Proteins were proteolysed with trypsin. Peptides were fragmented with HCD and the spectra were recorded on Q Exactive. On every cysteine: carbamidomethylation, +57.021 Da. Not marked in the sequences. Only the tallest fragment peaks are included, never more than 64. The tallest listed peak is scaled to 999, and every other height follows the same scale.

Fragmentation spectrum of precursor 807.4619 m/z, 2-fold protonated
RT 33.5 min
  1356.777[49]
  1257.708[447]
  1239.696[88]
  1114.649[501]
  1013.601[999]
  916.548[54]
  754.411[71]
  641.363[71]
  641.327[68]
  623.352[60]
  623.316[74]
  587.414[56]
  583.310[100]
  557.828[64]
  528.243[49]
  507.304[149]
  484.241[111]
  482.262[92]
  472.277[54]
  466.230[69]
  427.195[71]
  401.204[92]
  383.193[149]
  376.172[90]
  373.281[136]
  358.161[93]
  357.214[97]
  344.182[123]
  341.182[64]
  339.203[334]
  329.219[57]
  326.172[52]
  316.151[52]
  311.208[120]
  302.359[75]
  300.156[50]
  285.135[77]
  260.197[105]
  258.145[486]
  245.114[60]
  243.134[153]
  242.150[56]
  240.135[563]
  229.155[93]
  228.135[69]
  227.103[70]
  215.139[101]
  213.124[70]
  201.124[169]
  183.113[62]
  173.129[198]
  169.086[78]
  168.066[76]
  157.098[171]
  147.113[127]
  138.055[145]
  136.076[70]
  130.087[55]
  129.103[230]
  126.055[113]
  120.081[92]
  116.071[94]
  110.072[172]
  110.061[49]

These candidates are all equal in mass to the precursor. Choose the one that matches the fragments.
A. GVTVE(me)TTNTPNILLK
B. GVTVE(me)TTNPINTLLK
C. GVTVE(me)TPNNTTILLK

Best fit: C
b and y ions matched to peaks: 12 for A, 12 for B and 14 for C.

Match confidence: 90%
Assigned peaks:
- a2, 129.103
- y1-NH3, 130.087
- y1, 147.113
- b2, 157.098
- internal VT-CO, 173.129
- internal VT-H2O, 183.113
- internal VT, 201.124
- internal TI, 215.139
- internal E(me)T-H2O, 227.103
- b3-H2O, 240.135
- internal VE(me), 243.134
- internal E(me)T, 245.114
- b3, 258.145
- y2, 260.197
- internal TVE(me)-H2O, 326.172
- a4, 329.219
- b4-H2O, 339.203
- internal TVE(me), 344.182
- b4, 357.214
- y3, 373.281
- internal TPNN, 427.195
- b5-H2O, 482.262
- y9(2+), 507.304
- internal PNNTT, 528.243
- y10(2+), 557.828
- b6-H2O, 583.310
- y5, 587.414
- internal PNNTTI, 641.327
- y8, 916.548
- y9, 1013.601
- y10, 1114.649
- y11-H2O, 1239.696
- y11, 1257.708
- y12, 1356.777